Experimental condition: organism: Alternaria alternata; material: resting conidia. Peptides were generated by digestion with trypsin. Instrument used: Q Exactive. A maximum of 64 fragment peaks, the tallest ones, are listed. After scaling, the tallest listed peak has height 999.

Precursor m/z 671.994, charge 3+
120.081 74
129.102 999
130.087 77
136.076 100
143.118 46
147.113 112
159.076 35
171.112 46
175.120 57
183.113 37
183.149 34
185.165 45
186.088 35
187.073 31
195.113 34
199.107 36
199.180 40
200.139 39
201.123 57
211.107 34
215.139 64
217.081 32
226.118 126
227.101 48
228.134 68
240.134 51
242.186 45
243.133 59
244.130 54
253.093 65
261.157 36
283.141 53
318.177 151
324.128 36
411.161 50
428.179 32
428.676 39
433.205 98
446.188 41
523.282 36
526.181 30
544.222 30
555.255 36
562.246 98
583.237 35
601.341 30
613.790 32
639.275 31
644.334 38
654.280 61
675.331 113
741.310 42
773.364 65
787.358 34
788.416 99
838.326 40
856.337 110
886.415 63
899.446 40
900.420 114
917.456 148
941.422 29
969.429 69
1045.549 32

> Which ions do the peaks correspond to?
y1-18	129.102
y3	318.177
y8	917.456
y8-17	900.420
y6	675.331
y1	147.113
b8	856.337
y7	788.416
y4	433.205
y5	562.246
y1-17	130.087
b9	969.429
b6	654.280
y2-17	244.130
int DHAS	411.161
b7	741.310
b4	446.188
y8-18	899.446
b8-18	838.326
b8(2+)	428.676
int DHA	324.128
y9(2+)	523.282
y2	261.157
a5	555.255
b5	583.237
b4-18	428.179
y9	1045.549
b11(2+)	613.790

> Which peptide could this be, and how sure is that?
DSKDHASDIKELIEDGNK (0.99)